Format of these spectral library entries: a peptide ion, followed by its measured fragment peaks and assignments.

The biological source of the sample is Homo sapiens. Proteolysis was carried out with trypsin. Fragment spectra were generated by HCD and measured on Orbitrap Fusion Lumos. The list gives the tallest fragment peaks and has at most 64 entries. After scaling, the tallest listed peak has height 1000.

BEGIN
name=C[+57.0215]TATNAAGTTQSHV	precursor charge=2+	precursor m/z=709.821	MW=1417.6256
# mz;norm. int.;Ion
127.086;191;
129.102;271;
133.043;229;a1
143.081;160;internal-AA
145.097;202;
147.112;142;
155.081;291;
171.076;502;
189.069;205;
204.134;207;
226.118;283;
234.090;474;a2
242.150;147;
244.075;306;b2-H2O
255.145;413;y2
257.124;309;internal-NAA
262.085;548;b2
283.140;206;
287.135;146;internal-ATN
299.135;147;
300.166;196;
315.112;557;b3-H2O
328.162;168;
333.122;383;b3
342.177;277;y3
388.219;196;
416.160;140;b4-H2O
430.248;157;
544.288;139;
544.790;544;
545.292;823;
545.793;858;
571.282;312;y5
581.310;182;
602.224;253;b6-NH3
609.821;170;
619.254;160;b6
645.339;286;
656.945;292;
657.282;169;
657.615;131;
666.356;182;
672.330;152;y6
685.395;147;
692.339;381;
693.330;332;
694.625;241;
694.960;269;
695.292;177;
701.318;154;
729.352;888;y7
757.381;146;
782.380;164;y8-H2O
800.389;1000;y8
829.406;133;
829.908;176;
871.426;555;y9
968.445;130;y10-NH3
985.468;660;y10
1086.517;521;y11
1088.573;568;
1089.575;862;
1157.551;579;y12
1214.609;130;
END
Chance of being right: 99%